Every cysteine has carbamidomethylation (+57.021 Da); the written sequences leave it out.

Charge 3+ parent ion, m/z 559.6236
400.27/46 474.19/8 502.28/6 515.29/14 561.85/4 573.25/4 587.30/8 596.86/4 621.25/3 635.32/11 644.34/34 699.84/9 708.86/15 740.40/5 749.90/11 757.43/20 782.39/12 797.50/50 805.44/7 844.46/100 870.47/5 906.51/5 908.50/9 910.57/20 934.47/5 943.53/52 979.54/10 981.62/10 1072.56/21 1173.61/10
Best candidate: LFENTEVSLEDPKR
Probability correct: 99%
PTMs: none | Formula: C73H117N19O26 | Calculated mass: 1675.8417 Da | Intensity explained: 69% | Cleavages seen: 10 of 13 | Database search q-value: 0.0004 | Measured neutral mass: 1675.849 Da
Matched peaks:
400.27/46(y3) 474.19/8(unknown) 502.28/6(unknown) 515.29/14(y4) 561.85/4(unknown) 573.25/4(unknown) 587.30/8(y10²⁺) 596.86/4(unknown) 621.25/3(unknown) 635.32/11(y11-H2O²⁺) 644.34/34(y5) 699.84/9(y12-H2O²⁺) 708.86/15(y12²⁺) 740.40/5(y6-NH3) 749.90/11(unknown) 757.43/20(y6) 782.39/12(y13²⁺) 797.50/50(unknown) 805.44/7(unknown) 844.46/100(y7) 870.47/5(unknown) 906.51/5(unknown) 908.50/9(unknown) 910.57/20(unknown) 934.47/5(unknown) 943.53/52(y8) 979.54/10(unknown) 981.62/10(unknown) 1072.56/21(y9) 1173.61/10(y10)

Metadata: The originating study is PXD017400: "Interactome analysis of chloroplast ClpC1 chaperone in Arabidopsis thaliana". Sampled organism(s): Arabidopsis thaliana. Peptides were produced with trypsin as the protease. Instrument of acquisition: Q Exactive.